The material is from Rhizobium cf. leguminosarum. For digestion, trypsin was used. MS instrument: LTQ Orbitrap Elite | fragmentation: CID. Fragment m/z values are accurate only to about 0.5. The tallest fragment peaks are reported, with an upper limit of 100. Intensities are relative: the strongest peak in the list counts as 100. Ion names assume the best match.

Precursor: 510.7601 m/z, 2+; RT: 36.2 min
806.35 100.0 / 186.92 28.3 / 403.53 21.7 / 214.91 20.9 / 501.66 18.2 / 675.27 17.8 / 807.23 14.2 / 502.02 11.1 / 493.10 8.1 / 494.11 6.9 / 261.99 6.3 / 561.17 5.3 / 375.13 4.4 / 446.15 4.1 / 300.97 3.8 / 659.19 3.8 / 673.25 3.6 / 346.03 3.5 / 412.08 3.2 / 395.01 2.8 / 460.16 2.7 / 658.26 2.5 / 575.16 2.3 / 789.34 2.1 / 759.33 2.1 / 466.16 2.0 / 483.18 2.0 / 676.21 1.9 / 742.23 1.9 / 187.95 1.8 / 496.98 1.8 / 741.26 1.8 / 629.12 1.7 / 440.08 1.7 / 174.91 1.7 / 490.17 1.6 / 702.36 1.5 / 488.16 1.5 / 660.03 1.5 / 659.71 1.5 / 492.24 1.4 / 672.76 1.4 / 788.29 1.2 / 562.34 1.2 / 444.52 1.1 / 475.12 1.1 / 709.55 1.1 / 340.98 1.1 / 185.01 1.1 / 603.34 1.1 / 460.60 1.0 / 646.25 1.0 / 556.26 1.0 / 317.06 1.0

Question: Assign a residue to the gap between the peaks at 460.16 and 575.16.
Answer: Observed difference: 115.00. Matching residue: aspartate (D). Residue mass: 115.03.

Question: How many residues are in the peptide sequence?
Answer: The peptide is 9 residues long.

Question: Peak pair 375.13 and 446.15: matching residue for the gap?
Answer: A difference of 71.02 is observed; it matches alanine (A), residue mass 71.04.

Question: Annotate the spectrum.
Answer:
* 261.99 = y2
* 375.13 = y3
* 446.15 = y4
* 561.17 = y5
* 675.27 = y6
* 806.35 = y7
* 403.53 = y7^2
* 214.91 = b2
* 346.03 = b3
* 460.16 = b4
* 575.16 = b5
* 759.33 = b7
* 658.26 = y6-NH3
* 789.34 = y7-NH3
* 186.92 = a2
* 501.66 = prec-H2O^2
* 562.34 = y5 13C
* 676.21 = y6 13C
* 807.23 = y7 13C

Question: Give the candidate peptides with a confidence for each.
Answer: TIMNDALSR
Estimated probability: 0.99

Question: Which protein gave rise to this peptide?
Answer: Ornithine carbamoyltransferase (BA011_22560, A0A1B1CES4, Rhizobium leguminosarum), residues 19 to 27; number of other genes with the same peptide: 1.

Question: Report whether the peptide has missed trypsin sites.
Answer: Count: 0.

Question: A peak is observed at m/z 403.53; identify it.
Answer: The peak at m/z 403.53 belongs to y7^2, i.e. the last 7 residues (MNDALSR), charge 2+.

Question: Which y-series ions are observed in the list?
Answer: y2, y3, y4, y5, y6 and y7.